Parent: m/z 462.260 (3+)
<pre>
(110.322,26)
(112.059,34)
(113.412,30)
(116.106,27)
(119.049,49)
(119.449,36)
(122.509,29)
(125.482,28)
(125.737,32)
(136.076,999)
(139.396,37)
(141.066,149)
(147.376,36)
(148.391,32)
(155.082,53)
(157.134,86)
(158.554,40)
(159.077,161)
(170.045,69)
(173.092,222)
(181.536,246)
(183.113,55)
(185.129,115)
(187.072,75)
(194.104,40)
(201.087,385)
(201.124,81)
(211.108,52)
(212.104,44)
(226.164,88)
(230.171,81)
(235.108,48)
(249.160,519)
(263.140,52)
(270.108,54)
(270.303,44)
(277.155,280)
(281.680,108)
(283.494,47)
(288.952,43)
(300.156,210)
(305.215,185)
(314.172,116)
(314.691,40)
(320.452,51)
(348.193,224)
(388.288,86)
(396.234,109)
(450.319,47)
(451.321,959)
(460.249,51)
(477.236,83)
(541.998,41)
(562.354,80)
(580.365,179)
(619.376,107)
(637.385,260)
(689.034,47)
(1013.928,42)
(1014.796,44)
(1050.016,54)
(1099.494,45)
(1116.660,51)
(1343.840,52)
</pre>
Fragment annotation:
451.321 y1
226.164 y1++
580.365 y2
637.385 y3
277.155 b2
348.193 b3
477.236 b4
562.354 y2-H2O
281.680 y2-H2O++
619.376 y3-H2O
396.234 y5-H2O++
249.160 a2
141.066 TG-H2O internal
155.082 AT-H2O internal
157.134 LA-CO internal
159.077 TG internal
173.092 AT internal
185.129 LA internal
187.072 GE internal
201.087 AE internal
300.156 AEV internal
314.172 LAE internal
136.076 imm(Y)
305.215 cleaved tag
Best match: YLAEVATGEK[TMTpro]
Posterior probability: 99%
PTMs: a TMTpro tag on K10; Molecular formula: C56[13C]7H102N12[15N]2O20; Calculated mass: 1383.7570 Da; Explained intensity: 74%; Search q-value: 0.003; Source protein: 14-3-3 protein gamma (Ywhag, P61982); Order not shown by the fragments: Y1-L2, V5-T7

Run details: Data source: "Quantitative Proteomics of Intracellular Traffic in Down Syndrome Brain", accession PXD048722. The sample originates from Mus musculus. Experimental condition: strain: Ts65Dn x B6C3F1 offspring; material: cerebral cortex synaptic fraction; extract: Triton-insoluble synaptic fraction. Digestion protease: trypsin. Spectrometer: Orbitrap Fusion.